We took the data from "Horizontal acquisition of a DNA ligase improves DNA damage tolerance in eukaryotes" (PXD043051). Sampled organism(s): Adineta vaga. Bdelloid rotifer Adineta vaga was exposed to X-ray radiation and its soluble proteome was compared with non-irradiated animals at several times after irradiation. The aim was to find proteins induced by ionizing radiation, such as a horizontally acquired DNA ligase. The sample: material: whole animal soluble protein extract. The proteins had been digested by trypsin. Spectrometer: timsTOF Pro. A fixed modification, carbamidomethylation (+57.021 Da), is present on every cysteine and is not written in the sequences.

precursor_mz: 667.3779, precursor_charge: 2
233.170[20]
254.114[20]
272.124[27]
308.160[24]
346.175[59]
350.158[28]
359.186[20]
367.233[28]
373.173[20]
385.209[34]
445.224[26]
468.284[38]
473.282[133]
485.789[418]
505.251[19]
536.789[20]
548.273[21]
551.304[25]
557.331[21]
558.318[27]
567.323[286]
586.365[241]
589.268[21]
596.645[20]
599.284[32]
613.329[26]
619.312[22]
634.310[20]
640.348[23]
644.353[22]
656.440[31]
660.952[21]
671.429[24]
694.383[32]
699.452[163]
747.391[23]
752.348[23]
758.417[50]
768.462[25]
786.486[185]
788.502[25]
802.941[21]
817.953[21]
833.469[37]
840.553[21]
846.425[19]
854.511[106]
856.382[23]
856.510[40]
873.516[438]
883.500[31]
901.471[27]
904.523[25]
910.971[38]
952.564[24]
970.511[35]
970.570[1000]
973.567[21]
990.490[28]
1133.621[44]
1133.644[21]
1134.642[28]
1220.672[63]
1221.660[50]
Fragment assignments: [(254.114, "internal PSS-18"), (272.124, "internal PSS"), (346.175, "b3-18"), (385.209, "internal PSSL"), (473.282, "y4"), (485.789, "y9^2"), (548.273, "b5"), (558.318, "y10-18^2"), (567.323, "y10^2"), (586.365, "y5"), (699.452, "y6"), (786.486, "y7"), (873.516, "y8"), (952.564, "y9-18"), (970.570, "y9"), (1133.621, "y10"), (1220.672, "y11")]
Rank 1: LSYPSSLINALR 99%
PTMs: none
Monoisotopic mass: 1332.7402 Da
Share of listed intensity explained: 71%
Cleavages seen: 8 of 11
Measured neutral mass: 1332.741 Da